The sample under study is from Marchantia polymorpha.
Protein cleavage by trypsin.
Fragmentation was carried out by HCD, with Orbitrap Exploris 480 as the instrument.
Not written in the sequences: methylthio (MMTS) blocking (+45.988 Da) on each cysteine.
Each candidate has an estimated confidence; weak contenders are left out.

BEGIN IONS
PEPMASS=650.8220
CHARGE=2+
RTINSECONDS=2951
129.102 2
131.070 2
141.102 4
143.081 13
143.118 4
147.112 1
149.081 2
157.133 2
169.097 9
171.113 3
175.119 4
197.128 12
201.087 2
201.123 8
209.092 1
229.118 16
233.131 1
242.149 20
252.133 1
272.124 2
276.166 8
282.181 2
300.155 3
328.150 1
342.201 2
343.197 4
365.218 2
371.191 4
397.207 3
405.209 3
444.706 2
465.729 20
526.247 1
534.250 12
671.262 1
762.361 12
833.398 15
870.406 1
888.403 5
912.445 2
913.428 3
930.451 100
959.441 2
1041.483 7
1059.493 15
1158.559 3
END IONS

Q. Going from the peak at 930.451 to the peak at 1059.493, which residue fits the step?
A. The peaks are 129.042 apart, matching glutamate (E) with residue mass 129.043.

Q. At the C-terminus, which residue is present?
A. R (arginine).

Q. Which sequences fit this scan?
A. AAVEPALDEETR
Confidence: confident

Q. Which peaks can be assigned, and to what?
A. 141.102 [int. PA-CO], 143.081 [b2+], 143.118 [int. AV-CO], 169.097 [int. PA], 171.113 [int. AV], 175.119 [y1+], 201.123 [int. VE-CO], 229.118 [int. VE], 242.149 [b3+], 276.166 [y2+], 282.181 [int. PAL], 300.155 [int. AVE], 343.197 [a4+], 371.191 [b4+], 397.207 [int. AVEP], 405.209 [y3+], 465.729 [y8++], 526.247 [int. PALDE], 534.250 [y4+], 762.361 [y6+], 833.398 [y7+], 912.445 [y8-H2O+], 913.428 [y8-NH3+], 930.451 [y8+], 1041.483 [y9-H2O+], 1059.493 [y9+], 1158.559 [y10+]